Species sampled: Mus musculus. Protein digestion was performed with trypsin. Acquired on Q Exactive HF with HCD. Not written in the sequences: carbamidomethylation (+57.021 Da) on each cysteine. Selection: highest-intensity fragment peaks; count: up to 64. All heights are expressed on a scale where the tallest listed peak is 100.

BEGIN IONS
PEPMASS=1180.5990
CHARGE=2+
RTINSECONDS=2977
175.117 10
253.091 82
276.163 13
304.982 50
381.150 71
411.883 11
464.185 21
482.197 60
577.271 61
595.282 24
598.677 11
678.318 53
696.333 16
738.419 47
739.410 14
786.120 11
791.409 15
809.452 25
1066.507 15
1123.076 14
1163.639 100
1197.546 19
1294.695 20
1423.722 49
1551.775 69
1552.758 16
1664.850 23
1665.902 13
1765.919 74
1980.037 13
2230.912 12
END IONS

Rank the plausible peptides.
DHQTITIQEMPEKAPAGQLPR, 99%

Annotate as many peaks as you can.
175.117 [y1], 738.419 [y7], 809.452 [y8], 1163.639 [y11], 1294.695 [y12], 1423.722 [y13], 1664.850 [y15], 1765.919 [y16], 1980.037 [y18], 1123.076 [y20^2], 253.091 [b2], 381.150 [b3], 482.197 [b4], 595.282 [b5], 696.333 [b6], 1066.507 [b9], 1197.546 [b10], 1551.775 [b13], 464.185 [b4-H2O], 577.271 [b5-H2O], 678.318 [b6-H2O], 791.409 [b7-H2O]

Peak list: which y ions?
y1, y7, y8, y11, y12, y13, y15, y16, y18 and y20.